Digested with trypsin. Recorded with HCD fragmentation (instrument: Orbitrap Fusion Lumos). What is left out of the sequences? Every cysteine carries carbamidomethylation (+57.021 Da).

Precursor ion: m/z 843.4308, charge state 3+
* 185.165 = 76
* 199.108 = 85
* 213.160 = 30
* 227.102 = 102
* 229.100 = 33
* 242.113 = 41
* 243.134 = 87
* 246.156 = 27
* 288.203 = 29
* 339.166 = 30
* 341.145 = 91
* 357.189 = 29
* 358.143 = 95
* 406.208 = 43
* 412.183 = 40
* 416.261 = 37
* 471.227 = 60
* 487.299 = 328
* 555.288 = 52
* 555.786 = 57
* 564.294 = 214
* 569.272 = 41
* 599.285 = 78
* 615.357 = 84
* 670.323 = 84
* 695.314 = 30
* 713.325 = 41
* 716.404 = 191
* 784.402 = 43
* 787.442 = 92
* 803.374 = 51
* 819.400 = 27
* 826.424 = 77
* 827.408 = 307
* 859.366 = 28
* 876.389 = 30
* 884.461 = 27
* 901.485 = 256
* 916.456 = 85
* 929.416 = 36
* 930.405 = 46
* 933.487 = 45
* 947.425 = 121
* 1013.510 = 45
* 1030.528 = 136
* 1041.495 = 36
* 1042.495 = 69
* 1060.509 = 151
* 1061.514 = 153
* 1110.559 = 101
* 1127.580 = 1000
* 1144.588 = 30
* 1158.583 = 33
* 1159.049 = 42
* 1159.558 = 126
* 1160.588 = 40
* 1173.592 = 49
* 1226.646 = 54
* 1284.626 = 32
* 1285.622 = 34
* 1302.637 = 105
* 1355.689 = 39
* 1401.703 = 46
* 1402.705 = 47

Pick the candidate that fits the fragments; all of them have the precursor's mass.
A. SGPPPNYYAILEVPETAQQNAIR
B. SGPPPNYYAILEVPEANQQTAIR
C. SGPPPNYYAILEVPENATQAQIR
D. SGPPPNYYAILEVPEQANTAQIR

Candidate C: SGPPPNYYAILEVPENATQAQIR. Match counts for b and y ions: 16 for A, 17 for B, 21 for C and 18 for D.

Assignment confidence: near certain
Identified fragments: {"199.108": "int(PE-CO)", "227.102": "int(PE)", "242.113": "b3", "243.134": "int(LE)", "288.203": "y2", "339.166": "b4", "341.145": "int(PEN)", "406.208": "int(PPPN)", "412.183": "int(PENA)", "416.261": "y3", "487.299": "y4", "555.288": "y10-H2O++", "555.786": "y10-NH3++", "564.294": "y10++", "569.272": "int(PPPNY)", "615.357": "y5", "695.314": "b7-H2O", "713.325": "b7", "716.404": "y6", "787.442": "y7", "859.366": "b8-NH3", "876.389": "b8", "884.461": "y8-NH3", "901.485": "y8", "929.416": "b9-H2O", "930.405": "b9-NH3", "947.425": "b9", "1013.510": "y9-NH3", "1030.528": "y9", "1042.495": "b10-H2O", "1060.509": "b10", "1061.514": "b10 13C", "1110.559": "y10-NH3", "1127.580": "y10", "1173.592": "b11", "1226.646": "y11", "1284.626": "b12-H2O", "1285.622": "b12-H2O 13C", "1302.637": "b12", "1355.689": "y12", "1401.703": "b13", "1402.705": "b13 13C"}